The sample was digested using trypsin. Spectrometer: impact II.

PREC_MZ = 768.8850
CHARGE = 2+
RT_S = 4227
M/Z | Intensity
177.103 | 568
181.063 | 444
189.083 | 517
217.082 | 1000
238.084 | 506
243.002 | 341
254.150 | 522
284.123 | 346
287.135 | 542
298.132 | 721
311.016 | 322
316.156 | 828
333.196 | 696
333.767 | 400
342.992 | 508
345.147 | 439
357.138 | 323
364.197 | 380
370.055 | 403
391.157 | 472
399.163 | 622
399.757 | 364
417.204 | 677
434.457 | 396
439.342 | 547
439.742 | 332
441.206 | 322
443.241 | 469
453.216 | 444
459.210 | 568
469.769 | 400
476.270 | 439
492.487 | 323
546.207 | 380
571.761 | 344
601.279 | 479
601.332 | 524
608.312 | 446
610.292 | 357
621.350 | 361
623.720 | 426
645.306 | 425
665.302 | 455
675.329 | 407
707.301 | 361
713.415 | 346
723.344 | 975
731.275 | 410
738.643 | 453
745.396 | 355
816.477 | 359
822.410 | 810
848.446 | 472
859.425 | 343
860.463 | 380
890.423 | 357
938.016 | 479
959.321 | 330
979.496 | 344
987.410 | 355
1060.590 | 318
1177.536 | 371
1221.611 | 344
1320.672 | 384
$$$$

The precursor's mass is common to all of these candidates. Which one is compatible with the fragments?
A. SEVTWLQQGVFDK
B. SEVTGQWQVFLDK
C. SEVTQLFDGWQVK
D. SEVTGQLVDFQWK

SEVTGQLVDFQWK (D). Matched b and y ions stand at 5 for A, 6 for B, 5 for C and 9 for D.

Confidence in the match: confident
Interpreted peaks: 189.083 a2; 217.082 b2; 287.135 internal TGQ; 316.156 b3; 333.196 y2; 391.157 internal DFQ; 417.204 b4; 443.241 y3-H2O; 608.312 y4; 723.344 y5; 822.410 y6; 1221.611 y10; 1320.672 y11